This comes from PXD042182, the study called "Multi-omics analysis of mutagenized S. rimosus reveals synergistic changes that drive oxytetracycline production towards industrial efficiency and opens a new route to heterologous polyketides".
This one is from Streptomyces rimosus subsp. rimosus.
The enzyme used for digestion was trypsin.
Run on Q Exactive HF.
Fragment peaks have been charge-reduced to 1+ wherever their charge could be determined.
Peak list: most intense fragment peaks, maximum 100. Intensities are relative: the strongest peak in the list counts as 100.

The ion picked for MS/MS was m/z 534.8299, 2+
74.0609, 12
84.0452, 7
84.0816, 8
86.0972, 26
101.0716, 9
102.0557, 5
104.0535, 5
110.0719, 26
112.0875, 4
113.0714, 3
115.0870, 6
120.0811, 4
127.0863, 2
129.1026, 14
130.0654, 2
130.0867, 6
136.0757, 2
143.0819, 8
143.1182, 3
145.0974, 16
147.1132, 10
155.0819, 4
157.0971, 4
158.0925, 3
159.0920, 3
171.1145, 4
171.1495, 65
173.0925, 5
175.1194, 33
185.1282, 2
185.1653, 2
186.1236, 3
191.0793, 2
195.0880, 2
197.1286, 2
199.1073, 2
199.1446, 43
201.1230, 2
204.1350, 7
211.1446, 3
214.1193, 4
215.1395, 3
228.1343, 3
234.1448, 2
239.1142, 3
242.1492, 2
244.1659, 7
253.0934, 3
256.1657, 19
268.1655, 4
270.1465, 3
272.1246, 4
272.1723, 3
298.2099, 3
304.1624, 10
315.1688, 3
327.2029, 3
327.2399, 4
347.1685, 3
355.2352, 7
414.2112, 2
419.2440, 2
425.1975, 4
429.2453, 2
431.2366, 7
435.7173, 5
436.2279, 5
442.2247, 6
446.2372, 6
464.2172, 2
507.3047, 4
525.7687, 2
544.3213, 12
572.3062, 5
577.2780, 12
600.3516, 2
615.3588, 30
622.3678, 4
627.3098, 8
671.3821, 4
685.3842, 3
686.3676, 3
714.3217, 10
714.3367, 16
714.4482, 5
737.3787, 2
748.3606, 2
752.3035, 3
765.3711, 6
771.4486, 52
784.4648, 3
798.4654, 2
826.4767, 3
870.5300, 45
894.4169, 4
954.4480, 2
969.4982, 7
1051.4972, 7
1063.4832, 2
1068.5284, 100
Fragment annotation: 84.0452 immonium Q-17, 86.0972 immonium L/I, 101.0716 immonium Q, 112.0875 immonium R-17, 158.0925 y1-17, 171.1495 a2, 175.1194 y1, 199.1446 b2, 228.1343 internal-GVA, 256.1657 internal-VVG, 298.2099 b3, 327.2029 internal-VGVA, 327.2399 a4, 355.2352 b4, 414.2112 y3-17, 431.2366 y3, 544.3213 y4, 615.3588 y5, 771.4486 y7
Likeliest peptide: VVVGVAIQQR
Conf.: 99%
Next best: none found
Modified residues: none
Molecular formula: C47H85N15O13
Monoisotopic mass: 1067.6451 Da
From protein: General stress protein 16U (yceD3, A0ABY3YYY0)
Position in protein: 92-101
Species: Streptomyces rimosus
Observed mass: 1067.645 Da